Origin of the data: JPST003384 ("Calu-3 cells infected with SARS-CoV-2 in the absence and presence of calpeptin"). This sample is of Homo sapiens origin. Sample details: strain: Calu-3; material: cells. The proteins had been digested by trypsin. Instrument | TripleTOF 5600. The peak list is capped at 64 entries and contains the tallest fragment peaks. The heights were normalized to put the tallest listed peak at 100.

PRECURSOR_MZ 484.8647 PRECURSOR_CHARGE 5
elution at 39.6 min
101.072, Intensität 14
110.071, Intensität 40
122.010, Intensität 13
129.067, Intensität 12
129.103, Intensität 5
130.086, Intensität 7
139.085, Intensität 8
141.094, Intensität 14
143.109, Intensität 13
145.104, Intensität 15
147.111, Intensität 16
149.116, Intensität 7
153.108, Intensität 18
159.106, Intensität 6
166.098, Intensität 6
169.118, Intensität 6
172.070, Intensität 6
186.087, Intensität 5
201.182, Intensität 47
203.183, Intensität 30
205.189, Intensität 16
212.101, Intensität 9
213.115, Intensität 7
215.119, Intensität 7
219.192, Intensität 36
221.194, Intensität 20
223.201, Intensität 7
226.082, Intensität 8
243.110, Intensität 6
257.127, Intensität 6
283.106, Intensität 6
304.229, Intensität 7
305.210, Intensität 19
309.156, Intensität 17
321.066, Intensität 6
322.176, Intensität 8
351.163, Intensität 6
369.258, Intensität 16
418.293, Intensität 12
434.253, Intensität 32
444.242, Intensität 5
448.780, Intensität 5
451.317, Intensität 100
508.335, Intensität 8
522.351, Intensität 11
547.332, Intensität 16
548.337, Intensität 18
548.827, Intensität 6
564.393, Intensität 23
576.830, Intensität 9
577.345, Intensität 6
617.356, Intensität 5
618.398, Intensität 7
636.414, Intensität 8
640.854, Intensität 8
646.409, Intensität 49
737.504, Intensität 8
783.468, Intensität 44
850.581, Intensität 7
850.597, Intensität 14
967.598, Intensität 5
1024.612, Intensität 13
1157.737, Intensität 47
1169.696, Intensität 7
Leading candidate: [+304.2054]-EIVHIQAGQC[+45.9877]GNQIGAK[+304.2054] (50%); [+304.2054]-EIVHLQAGQC[+45.9877]GNQIGAK[+304.2054] (50%)
These differ only by I and L, which have the same mass.
Observed mass: 2419.287 Da
Peaks accounted for (top candidate): 451.32 = y1, 522.35 = y2, 434.25 = b1, 547.33 = b2, 646.41 = b3, 783.47 = b4, 448.78 = b5²⁺, 1024.61 = b6, 548.34 = b7²⁺, 576.83 = b8²⁺, 640.85 = b9²⁺, 321.07 = int C[+45.9877]GN, 110.07 = imm H, 305.21 = intact tag